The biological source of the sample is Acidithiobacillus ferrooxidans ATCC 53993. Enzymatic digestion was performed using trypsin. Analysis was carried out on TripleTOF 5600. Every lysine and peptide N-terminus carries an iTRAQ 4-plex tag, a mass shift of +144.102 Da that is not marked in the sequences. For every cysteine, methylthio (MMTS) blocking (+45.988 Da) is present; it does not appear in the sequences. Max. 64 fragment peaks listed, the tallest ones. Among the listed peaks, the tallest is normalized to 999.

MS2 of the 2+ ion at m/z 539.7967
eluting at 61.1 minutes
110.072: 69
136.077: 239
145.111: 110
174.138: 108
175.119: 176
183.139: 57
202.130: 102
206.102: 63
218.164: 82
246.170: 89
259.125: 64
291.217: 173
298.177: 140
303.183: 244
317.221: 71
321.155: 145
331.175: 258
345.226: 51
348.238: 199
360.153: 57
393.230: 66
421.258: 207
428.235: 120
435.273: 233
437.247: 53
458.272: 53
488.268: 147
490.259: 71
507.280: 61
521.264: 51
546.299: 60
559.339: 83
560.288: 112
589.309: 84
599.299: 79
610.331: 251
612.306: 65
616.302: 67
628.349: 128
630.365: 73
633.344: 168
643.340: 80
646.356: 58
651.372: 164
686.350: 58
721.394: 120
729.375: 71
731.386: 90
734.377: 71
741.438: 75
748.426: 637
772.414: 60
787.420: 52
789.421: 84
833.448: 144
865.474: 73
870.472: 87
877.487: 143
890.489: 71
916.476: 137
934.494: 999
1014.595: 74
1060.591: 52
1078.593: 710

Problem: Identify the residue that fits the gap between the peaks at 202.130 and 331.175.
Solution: The difference is 129.045, which corresponds to glutamate (E), residue mass 129.043.

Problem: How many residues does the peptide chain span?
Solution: 8 residues.

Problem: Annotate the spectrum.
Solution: 175.119 is y1 +R | 651.372 is y5 | 748.426 is y6 +P | 877.487 is y7 +E | 202.130 is b1 +G | 331.175 is b2 +E | 628.349 is b5 +PLS | 741.438 is b6 +L | 321.155 is y2-NH3 | 521.264 is y4-NH3 | 610.331 is b5-H2O | 174.138 is a1 | 303.183 is a2 | 298.177 is PLS internal | 136.077 is imm Y | 145.111 is whole tag

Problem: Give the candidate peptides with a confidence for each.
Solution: GEPLSLYR
Est. probability: 99%

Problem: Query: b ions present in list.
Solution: b1, b2, b5 and b6.

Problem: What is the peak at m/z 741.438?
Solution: m/z 741.438 is labelled b6, which refers to the first 6 residues (GEPLSL), charge 1+.

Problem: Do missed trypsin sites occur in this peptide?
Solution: No, none.

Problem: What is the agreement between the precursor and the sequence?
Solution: From the calculated m/z, 539.8043, an error of -14.1 ppm follows.